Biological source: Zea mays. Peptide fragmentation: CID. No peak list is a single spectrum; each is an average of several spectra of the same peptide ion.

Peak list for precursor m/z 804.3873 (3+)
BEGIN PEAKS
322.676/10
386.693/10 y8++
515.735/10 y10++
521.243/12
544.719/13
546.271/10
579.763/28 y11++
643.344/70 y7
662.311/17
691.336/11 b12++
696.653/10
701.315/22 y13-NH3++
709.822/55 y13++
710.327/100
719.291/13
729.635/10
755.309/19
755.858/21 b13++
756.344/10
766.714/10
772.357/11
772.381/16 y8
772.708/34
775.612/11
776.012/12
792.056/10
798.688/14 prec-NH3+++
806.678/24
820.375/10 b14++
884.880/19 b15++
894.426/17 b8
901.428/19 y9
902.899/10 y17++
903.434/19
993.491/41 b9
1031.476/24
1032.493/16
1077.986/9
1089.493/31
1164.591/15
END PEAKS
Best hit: EHLVQTGEVPYQEEEPAASAAR (90%)
PTMs: none
Chemical formula: C103H159N29O38
Calculated mass: 2410.1401 Da
Matched intensity: 45%
Backbone bonds with an ion: 8 of 21